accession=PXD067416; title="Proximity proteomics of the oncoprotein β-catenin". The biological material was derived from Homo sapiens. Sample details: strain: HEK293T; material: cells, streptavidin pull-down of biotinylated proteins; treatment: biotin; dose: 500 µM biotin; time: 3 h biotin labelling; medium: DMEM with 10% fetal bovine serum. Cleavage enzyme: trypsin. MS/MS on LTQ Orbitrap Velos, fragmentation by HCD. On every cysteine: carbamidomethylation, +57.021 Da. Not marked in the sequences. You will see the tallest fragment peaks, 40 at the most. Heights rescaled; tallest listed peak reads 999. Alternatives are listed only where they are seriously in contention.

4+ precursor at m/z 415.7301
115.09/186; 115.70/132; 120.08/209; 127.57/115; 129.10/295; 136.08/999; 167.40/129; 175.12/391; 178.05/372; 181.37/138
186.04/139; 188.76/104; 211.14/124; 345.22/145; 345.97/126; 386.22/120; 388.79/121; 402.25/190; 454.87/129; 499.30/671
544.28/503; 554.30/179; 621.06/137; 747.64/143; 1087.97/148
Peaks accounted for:
175.12 → y1
402.25 → y3
499.30 → y4
554.30 → b5
211.14 → int(IP)
136.08 → immonium Y
First choice: KGRPDPYAYIPLNR - 90%
Share of listed intensity explained: 43%
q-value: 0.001
Protein match: RRP12-like protein (RRP12, Q5JTH9)
Residues: 1245-1258
Taxon: Homo sapiens
Residues the ladder does not order: K1-D5, P6-I10, L12-N13